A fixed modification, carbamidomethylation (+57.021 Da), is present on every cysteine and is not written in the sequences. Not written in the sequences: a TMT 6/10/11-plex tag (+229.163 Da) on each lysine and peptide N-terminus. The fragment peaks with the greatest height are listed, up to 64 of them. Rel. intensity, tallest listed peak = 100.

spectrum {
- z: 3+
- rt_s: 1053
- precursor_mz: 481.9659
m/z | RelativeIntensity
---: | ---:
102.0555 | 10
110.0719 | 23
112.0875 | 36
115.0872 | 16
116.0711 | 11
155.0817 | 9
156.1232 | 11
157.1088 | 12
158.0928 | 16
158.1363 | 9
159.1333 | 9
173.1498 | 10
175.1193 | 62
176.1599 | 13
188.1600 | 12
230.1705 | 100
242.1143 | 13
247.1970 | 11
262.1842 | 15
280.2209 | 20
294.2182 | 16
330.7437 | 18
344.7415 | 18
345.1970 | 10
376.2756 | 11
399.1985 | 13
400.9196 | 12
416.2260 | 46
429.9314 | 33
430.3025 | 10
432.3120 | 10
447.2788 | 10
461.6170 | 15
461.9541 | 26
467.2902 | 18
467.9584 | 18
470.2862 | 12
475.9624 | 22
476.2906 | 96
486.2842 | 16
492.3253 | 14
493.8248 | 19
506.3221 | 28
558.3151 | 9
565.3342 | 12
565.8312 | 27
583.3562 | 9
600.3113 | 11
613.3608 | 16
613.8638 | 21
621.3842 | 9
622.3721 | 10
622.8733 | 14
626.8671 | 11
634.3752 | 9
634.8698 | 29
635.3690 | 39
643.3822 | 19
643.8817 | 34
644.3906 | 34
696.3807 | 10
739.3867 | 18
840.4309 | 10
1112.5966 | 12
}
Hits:
  KTPSRPGSR (secure, 98%)
Modified residues: only the fixed ones
Formula: C56[13C]8H112N18[15N]2O17
Cleavages seen: 4 of 8
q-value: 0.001
Species: Mus musculus
Neutral mass: 1442.876 Da
Order not shown by the fragments: P3-R5, P6-S8
Marked peaks: 112.09 Imm-R-NH3, 157.11 y1-H2O, 158.09 y1-NH3, 175.12 y1, 230.17 whole tag, 242.11 int PGS, 294.22 b1++, 344.74 b2++, 399.20 y4-NH3, 416.23 y4, 475.96 parent-H2O+++, 476.29 parent-NH3+++, 506.32 b5-NH3++, 583.36 b7-NH3++, 626.87 b8-NH3++, 739.39 y7-NH3, 840.43 y8-NH3

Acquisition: Species of origin: Mus musculus. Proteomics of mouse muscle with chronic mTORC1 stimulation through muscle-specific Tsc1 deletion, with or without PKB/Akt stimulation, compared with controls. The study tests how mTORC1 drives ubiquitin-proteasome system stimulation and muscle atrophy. Sample conditions: material: skeletal muscle. enzyme=trypsin. MS/MS acquired on Q Exactive HF.